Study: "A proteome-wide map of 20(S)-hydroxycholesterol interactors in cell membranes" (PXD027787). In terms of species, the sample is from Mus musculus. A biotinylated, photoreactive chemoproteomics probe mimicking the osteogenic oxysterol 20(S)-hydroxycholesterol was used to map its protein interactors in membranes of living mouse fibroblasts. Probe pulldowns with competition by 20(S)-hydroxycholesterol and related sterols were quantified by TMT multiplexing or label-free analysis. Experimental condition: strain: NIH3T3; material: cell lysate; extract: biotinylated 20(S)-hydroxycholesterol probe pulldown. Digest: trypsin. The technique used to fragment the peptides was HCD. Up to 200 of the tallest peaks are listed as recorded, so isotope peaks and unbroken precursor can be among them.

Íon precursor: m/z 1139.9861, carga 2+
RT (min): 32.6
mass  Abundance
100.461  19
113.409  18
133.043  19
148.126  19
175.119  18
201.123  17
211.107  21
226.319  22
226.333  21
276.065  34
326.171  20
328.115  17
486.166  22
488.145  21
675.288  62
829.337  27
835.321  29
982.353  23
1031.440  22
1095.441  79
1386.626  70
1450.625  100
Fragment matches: 175.119 y1; 675.288 y5; 835.321 y6; 982.353 y7; 1095.441 y8; 1450.625 y12; 829.337 b7; 1031.440 y8-CH4SO; 1386.626 y12-CH4SO; 211.107 b2-H2O; 486.166 b4-H2O; 201.123 a2; 276.065 internal C[+57.0215]D; 326.171 internal PDI; 328.115 internal DPD; 488.145 internal C[+57.0215]DPD; 133.043 C(cam) immonium
Ranking: {"EVC[+57.0215]DPDIGGQILM[+15.9949]C[+57.0215]PQC[+57.0215]DR": 0.90}
Share of listed intensity explained: 86%
Cleavages seen: 6 of 18
Protein's organism: Mus musculus
Precursor neutral mass: 2277.958 Da
Order not fixed by the main ion series: E1-I7, G8-I11, P15-D18